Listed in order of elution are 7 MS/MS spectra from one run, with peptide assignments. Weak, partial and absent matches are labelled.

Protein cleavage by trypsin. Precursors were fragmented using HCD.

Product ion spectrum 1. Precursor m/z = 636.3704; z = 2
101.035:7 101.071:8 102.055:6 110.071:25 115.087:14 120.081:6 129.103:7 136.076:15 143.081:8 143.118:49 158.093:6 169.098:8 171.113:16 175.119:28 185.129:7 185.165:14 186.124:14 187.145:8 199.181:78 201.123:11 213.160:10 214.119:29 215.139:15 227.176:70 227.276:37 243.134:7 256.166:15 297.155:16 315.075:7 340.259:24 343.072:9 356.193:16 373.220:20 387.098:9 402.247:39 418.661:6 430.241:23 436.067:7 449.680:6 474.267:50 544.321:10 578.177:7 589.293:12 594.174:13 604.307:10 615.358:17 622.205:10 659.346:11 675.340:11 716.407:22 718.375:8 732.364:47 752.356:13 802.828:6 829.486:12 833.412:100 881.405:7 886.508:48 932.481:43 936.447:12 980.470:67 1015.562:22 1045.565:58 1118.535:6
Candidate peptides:
1) IILVTGASDGIGR [99%]
Modified residues: none; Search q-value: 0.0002; Order not shown by the fragments: S8-D9, G10-G12
Matched peaks:
101.035 7 ?
101.071 8 ?
102.055 6 ?
110.071 25 ?
115.087 14 ?
120.081 6 ?
129.103 7 ?
136.076 15 ?
143.081 8 ?
143.118 49 ?
158.093 6 y1-NH3
169.098 8 ?
171.113 16 ?
175.119 28 y1
185.129 7 ?
185.165 14 ?
186.124 14 ?
187.145 8 ?
199.181 78 a2
201.123 11 ?
213.160 10 ?
214.119 29 ?
215.139 15 ?
227.176 70 b2
227.276 37 ?
243.134 7 ?
256.166 15 ?
297.155 16 ?
315.075 7 ?
340.259 24 b3
343.072 9 ?
356.193 16 ?
373.220 20 ?
387.098 9 ?
402.247 39 y4
418.661 6 ?
430.241 23 ?
436.067 7 ?
449.680 6 ?
474.267 50 ?
544.321 10 ?
578.177 7 ?
589.293 12 ?
594.174 13 ?
604.307 10 y6
615.358 17 ?
622.205 10 ?
659.346 11 ?
675.340 11 y7
716.407 22 ?
718.375 8 ?
732.364 47 y8
752.356 13 ?
802.828 6 ?
829.486 12 ?
833.412 100 y9
881.405 7 ?
886.508 48 ?
932.481 43 y10
936.447 12 ?
980.470 67 ?
1015.562 22 ?
1045.565 58 y11
1118.535 6 ?

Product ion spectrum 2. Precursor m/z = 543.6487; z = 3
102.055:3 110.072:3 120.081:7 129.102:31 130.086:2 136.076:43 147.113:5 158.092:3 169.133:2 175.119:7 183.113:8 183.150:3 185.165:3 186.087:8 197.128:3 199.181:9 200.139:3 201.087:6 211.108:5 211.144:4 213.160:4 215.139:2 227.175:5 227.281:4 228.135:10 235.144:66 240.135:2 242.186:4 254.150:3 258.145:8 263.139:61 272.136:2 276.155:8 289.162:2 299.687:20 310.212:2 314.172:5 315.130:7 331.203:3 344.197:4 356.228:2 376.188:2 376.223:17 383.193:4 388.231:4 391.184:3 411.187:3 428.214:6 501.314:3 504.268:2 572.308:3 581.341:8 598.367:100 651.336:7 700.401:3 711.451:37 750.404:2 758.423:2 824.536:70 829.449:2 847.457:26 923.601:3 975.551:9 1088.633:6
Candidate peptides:
1) LNAEIIKPVFLDEK [99%]
Modified residues: none; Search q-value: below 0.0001; Order not shown by the fragments: A3-E4
Matched peaks:
102.055 3 imm. E
110.072 3 ?
120.081 7 imm. F
129.102 31 y1-H2O
130.086 2 y1-NH3
136.076 43 ?
147.113 5 y1
158.092 3 ?
169.133 2 ?
175.119 7 ?
183.113 8 ?
183.150 3 ?
185.165 3 ?
186.087 8 ?
197.128 3 ?
199.181 9 ?
200.139 3 a2
201.087 6 ?
211.108 5 b2-NH3
211.144 4 ?
213.160 4 ?
215.139 2 ?
227.175 5 ?
227.281 4 ?
228.135 10 b2
235.144 66 ?
240.135 2 ?
242.186 4 ?
254.150 3 ?
258.145 8 y2-H2O
263.139 61 ?
272.136 2 ?
276.155 8 y2
289.162 2 ?
299.687 20 ?
310.212 2 ?
314.172 5 ?
315.130 7 ?
331.203 3 ?
344.197 4 ?
356.228 2 ?
376.188 2 ?
376.223 17 ?
383.193 4 ?
388.231 4 ?
391.184 3 y3
411.187 3 b4-NH3
428.214 6 b4
501.314 3 ?
504.268 2 y4
572.308 3 ?
581.341 8 ?
598.367 100 ?
651.336 7 y5
700.401 3 ?
711.451 37 ?
750.404 2 y6
758.423 2 y13 2+
824.536 70 ?
829.449 2 y7-H2O
847.457 26 y7
923.601 3 ?
975.551 9 y8
1088.633 6 y9
Probable second peptide in the scan: YVILPLVNR, 2+, precursor 543.84. Ions: 175.119 y1, 263.139 b2, 289.162 y2, 376.223 b3, 388.231 y3, 501.314 y4, 598.367 y5, 711.451 y6, 824.536 y7, 923.601 y8

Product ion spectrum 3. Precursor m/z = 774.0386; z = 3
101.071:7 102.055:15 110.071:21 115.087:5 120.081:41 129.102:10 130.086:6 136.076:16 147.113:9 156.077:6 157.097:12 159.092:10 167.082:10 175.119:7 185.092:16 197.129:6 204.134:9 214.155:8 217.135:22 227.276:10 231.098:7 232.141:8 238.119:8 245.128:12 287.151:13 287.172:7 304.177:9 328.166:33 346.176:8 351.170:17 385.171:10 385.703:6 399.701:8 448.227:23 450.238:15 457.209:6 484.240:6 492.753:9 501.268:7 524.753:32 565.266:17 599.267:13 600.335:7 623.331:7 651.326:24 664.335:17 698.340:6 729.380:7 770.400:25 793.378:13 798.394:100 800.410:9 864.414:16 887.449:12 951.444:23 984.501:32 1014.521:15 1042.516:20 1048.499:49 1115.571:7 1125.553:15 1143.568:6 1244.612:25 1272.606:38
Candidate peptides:
1) FRPSYFPFTEPSAEVDVM[+15.9949]GK [99%]
Modified residues: oxidation on M18; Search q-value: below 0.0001; Order not shown by the fragments: F1-R2, P3-Y5
Matched peaks:
101.071 7 ?
102.055 15 imm. E
110.071 21 ?
115.087 5 ?
120.081 41 imm. F
129.102 10 y1-H2O
130.086 6 y1-NH3
136.076 16 imm. Y
147.113 9 y1
156.077 6 ?
157.097 12 internal PS-CO
159.092 10 ?
167.082 10 internal PS-H2O
175.119 7 ?
185.092 16 internal PS
197.129 6 ?
204.134 9 y2
214.155 8 ?
217.135 22 internal FP-CO
227.276 10 ?
231.098 7 internal TE
232.141 8 ?
238.119 8 ?
245.128 12 internal FP
287.151 13 b2-NH3
287.172 7 y3-CH4SO
304.177 9 b2
328.166 33 internal PFT-H2O
346.176 8 internal PFT
351.170 17 y3
385.171 10 internal EPSA
385.703 6 ?
399.701 8 b6 2+
448.227 23 b7 2+
450.238 15 y4
457.209 6 ?
484.240 6 internal PSAEV
492.753 9 y10-CH4SO 2+
501.268 7 y5-CH4SO
524.753 32 y10 2+
565.266 17 y5
599.267 13 internal PSAEVD
600.335 7 y6-CH4SO
623.331 7 a5
651.326 24 b5
664.335 17 y6
698.340 6 ?
729.380 7 y7-CH4SO
770.400 25 a6
793.378 13 y7
798.394 100 b6
800.410 9 ?
864.414 16 y8
887.449 12 y9-CH4SO
951.444 23 y9
984.501 32 y10-CH4SO
1014.521 15 a8
1042.516 20 b8
1048.499 49 y10
1115.571 7 a9
1125.553 15 b9-H2O
1143.568 6 b9
1244.612 25 a10
1272.606 38 b10

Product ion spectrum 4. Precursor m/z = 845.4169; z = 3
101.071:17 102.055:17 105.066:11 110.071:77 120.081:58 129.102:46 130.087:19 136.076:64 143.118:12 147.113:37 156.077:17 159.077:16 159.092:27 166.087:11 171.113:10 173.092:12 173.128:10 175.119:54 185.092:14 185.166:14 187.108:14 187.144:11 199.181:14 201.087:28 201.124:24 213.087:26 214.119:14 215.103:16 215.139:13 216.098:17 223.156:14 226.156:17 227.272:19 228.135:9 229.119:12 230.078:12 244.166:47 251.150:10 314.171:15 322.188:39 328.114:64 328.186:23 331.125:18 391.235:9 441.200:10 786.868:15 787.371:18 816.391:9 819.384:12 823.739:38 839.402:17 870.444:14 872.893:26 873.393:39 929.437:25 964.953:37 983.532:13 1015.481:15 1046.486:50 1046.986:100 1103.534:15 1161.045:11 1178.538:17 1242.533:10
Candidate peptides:
1) VDILVNNAGGGGPKPFDM[+15.9949]PMADFR [45%]
2) VDILVNNAGGGGPKPFDMPM[+15.9949]ADFR [15%]
Matched peaks under the best match:
101.071 17 ?
102.055 17 ?
105.066 11 ?
110.071 77 ?
120.081 58 imm. F
129.102 46 ?
130.087 19 ?
136.076 64 ?
143.118 12 ?
147.113 37 ?
156.077 17 ?
159.077 16 ?
159.092 27 ?
166.087 11 ?
171.113 10 ?
173.092 12 ?
173.128 10 ?
175.119 54 y1
185.092 14 ?
185.166 14 ?
187.108 14 a2
187.144 11 ?
199.181 14 ?
201.087 28 ?
201.124 24 ?
213.087 26 ?
214.119 14 ?
215.103 16 b2
215.139 13 ?
216.098 17 ?
223.156 14 ?
226.156 17 ?
227.272 19 ?
228.135 9 ?
229.119 12 ?
230.078 12 ?
244.166 47 ?
251.150 10 ?
314.171 15 ?
322.188 39 y2
328.114 64 ?
328.186 23 b3
331.125 18 ?
391.235 9 ?
441.200 10 ?
786.868 15 ?
787.371 18 ?
816.391 9 ?
819.384 12 y7-CH4SO
823.739 38 ?
839.402 17 precursor-H2O 3+
870.444 14 ?
872.893 26 ?
873.393 39 ?
929.437 25 ?
964.953 37 ?
983.532 13 ?
1015.481 15 ?
1046.486 50 ?
1046.986 100 ?
1103.534 15 ?
1161.045 11 ?
1178.538 17 y10-CH4SO
1242.533 10 y10

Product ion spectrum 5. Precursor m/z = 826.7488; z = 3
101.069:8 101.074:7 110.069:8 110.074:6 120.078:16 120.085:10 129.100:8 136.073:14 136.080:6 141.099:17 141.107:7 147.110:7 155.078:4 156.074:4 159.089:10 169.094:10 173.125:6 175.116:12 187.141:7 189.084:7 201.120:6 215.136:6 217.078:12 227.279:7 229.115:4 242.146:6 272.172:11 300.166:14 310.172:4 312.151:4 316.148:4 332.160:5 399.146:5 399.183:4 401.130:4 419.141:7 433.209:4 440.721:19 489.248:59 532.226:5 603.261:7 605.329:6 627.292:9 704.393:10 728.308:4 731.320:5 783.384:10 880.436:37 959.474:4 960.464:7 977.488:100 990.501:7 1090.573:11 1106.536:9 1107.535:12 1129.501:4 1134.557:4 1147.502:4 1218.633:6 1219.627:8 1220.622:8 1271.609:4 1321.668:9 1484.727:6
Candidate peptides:
1) SESDLAQSLDTLQLPPGVTMGYR [99%]
Modified residues: none; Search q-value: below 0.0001; Order not shown by the fragments: S1-D4, S8-T11, G17-V18, T19-R23
Matched peaks:
101.069 8 ?
101.074 7 ?
110.069 8 ?
110.074 6 ?
120.078 16 ?
120.085 10 ?
129.100 8 ?
136.073 14 ?
136.080 6 ?
141.099 17 ?
141.107 7 ?
147.110 7 ?
155.078 4 ?
156.074 4 ?
159.089 10 ?
169.094 10 ?
173.125 6 ?
175.116 12 ?
187.141 7 ?
189.084 7 ?
201.120 6 ?
215.136 6 ?
217.078 12 ?
227.279 7 ?
229.115 4 ?
242.146 6 ?
272.172 11 ?
300.166 14 ?
310.172 4 ?
312.151 4 ?
316.148 4 internal SDL
332.160 5 ?
399.146 5 ?
399.183 4 ?
401.130 4 b4-H2O
419.141 7 b4
433.209 4 ?
440.721 19 y8 2+
489.248 59 y9 2+
532.226 5 b5
603.261 7 b6
605.329 6 ?
627.292 9 y5
704.393 10 ?
728.308 4 ?
731.320 5 b7
783.384 10 y7
880.436 37 y8
959.474 4 y9-H2O
960.464 7 y9-NH3
977.488 100 y9
990.501 7 ?
1090.573 11 y10
1106.536 9 ?
1107.535 12 ?
1129.501 4 b11-H2O
1134.557 4 ?
1147.502 4 b11
1218.633 6 y11
1219.627 8 y11 M+1
1220.622 8 y11 M+2
1271.609 4 ?
1321.668 9 ?
1484.727 6 ?

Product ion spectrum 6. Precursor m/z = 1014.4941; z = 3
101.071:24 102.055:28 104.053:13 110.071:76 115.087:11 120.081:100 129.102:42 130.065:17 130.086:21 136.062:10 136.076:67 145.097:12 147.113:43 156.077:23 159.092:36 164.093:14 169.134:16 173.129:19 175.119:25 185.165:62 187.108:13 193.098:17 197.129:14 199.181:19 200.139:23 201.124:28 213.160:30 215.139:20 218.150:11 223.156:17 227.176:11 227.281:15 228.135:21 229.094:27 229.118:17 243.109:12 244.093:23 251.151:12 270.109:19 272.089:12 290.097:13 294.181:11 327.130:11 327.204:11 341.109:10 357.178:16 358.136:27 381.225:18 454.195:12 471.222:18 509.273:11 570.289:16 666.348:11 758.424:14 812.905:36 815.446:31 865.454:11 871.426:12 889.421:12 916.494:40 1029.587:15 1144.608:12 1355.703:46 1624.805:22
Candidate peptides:
1) GGQLTTTTEVENWPGDPNDLTGPLLMER [90%]
Modified residues: none; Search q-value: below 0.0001; Order not shown by the fragments: G1-Q3, L4-E9, V10-W13, P14-D16, P17-N18, P23-E27
Matched peaks:
101.071 24 imm. Q
102.055 28 imm. E
104.053 13 imm. M
110.071 76 ?
115.087 11 ?
120.081 100 ?
129.102 42 ?
130.065 17 ?
130.086 21 ?
136.062 10 ?
136.076 67 ?
145.097 12 ?
147.113 43 ?
156.077 23 ?
159.092 36 imm. W
164.093 14 ?
169.134 16 ?
173.129 19 ?
175.119 25 y1
185.165 62 ?
187.108 13 ?
193.098 17 ?
197.129 14 ?
199.181 19 ?
200.139 23 ?
201.124 28 ?
213.160 30 ?
215.139 20 ?
218.150 11 ?
223.156 17 ?
227.176 11 ?
227.281 15 ?
228.135 21 ?
229.094 27 ?
229.118 17 ?
243.109 12 b3
244.093 23 ?
251.151 12 ?
270.109 19 internal PGD
272.089 12 ?
290.097 13 ?
294.181 11 ?
327.130 11 internal DPN
327.204 11 ?
341.109 10 ?
357.178 16 ?
358.136 27 ?
381.225 18 ?
454.195 12 ?
471.222 18 ?
509.273 11 ?
570.289 16 ?
666.348 11 ?
758.424 14 y6
812.905 36 y15 2+
815.446 31 y7
865.454 11 ?
871.426 12 b9-H2O
889.421 12 b9
916.494 40 y8
1029.587 15 y9
1144.608 12 y10
1355.703 46 y12
1624.805 22 y15

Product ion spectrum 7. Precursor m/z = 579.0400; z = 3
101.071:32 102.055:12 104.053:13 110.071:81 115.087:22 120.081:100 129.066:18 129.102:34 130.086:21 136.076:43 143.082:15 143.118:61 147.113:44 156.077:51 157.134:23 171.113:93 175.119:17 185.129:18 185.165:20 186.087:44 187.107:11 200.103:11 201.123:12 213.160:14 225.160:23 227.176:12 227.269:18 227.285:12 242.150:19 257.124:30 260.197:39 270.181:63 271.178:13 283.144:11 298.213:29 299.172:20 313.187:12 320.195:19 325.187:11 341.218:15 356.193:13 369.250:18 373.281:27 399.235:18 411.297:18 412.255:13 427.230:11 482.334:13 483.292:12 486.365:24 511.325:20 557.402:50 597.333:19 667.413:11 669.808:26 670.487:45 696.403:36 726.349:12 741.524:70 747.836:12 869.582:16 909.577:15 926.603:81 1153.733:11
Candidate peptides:
1) VAVLGAAGGIGQALALLLK [90%]
Modified residues: none; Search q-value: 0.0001; Order not shown by the fragments: V1-A2, L4-A6
Matched peaks:
101.071 32 imm. Q
102.055 12 ?
104.053 13 ?
110.071 81 ?
115.087 22 internal AA-CO
120.081 100 ?
129.066 18 internal GA
129.102 34 y1-H2O
130.086 21 y1-NH3
136.076 43 ?
143.082 15 internal AA
143.118 61 a2
147.113 44 y1
156.077 51 ?
157.134 23 internal AL-CO
171.113 93 b2
175.119 17 ?
185.129 18 internal AL
185.165 20 internal VL-CO
186.087 44 internal GQ
187.107 11 ?
200.103 11 internal QA
201.123 12 ?
213.160 14 internal VL
225.160 23 ?
227.176 12 internal LL
227.269 18 ?
227.285 12 ?
242.150 19 internal LGA
257.124 30 internal GQA
260.197 39 y2
270.181 63 b3
271.178 13 ?
283.144 11 ?
298.213 29 internal LAL
299.172 20 internal IGQ
313.187 12 internal QAL
320.195 19 ?
325.187 11 ?
341.218 15 internal AVLG
356.193 13 internal GIGQ
369.250 18 internal ALAL
373.281 27 y3
399.235 18 ?
411.297 18 internal LALL
412.255 13 ?
427.230 11 ?
482.334 13 ?
483.292 12 ?
486.365 24 y4
511.325 20 b6
557.402 50 y5
597.333 19 ?
667.413 11 ?
669.808 26 ?
670.487 45 y6
696.403 36 b9
726.349 12 ?
741.524 70 y7
747.836 12 ?
869.582 16 y8
909.577 15 y9-NH3
926.603 81 y9
1153.733 11 y12